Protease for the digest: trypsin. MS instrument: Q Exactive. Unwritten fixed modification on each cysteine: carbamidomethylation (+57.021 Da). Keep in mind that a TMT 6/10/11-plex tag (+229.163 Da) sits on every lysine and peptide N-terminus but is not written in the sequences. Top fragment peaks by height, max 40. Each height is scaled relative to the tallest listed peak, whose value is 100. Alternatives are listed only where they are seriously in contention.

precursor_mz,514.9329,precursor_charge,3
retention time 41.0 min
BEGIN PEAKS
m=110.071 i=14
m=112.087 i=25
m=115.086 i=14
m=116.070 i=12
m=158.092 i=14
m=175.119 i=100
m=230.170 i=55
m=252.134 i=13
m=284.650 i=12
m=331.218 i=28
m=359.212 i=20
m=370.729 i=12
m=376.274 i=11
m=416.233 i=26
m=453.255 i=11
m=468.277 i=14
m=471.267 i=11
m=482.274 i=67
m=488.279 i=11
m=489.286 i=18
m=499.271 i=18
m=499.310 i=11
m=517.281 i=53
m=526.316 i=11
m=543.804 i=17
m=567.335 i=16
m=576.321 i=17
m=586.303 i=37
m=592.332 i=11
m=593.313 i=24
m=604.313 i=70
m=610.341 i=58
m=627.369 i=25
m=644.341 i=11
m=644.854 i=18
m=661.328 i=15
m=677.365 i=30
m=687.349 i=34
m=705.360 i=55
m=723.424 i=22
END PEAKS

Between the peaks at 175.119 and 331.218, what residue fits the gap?
Measured gap 156.099 versus residue mass 156.101: a match to arginine (R).

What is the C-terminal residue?
It is arginine (R).

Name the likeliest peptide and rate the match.
EGTSTLQS(ph)VRR (confidence 0.99)

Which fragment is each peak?
  175.119 y1+
  604.313 b4+
  482.274 parent-H3PO4+++
  230.170 tag ion
  705.360 b5+
  517.281 b3+
  586.303 b4-H2O+
  687.349 b5-H2O+
  677.365 a5+
  331.218 y2+
  416.233 b2+
  112.087 imm(R-NH3)
  627.369 y5-H3PO4+
  359.212 b1+
  489.286 a3+
  499.271 b3-H2O+
  543.804 y10-H3PO4++
  576.321 a4+
  158.092 y1-NH3+
  370.729 y6-H3PO4++
  499.310 y4-H3PO4+

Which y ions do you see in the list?
y1 and y2.

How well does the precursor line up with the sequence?
That is an error of +0.2 ppm, since the calculated m/z is 514.9328.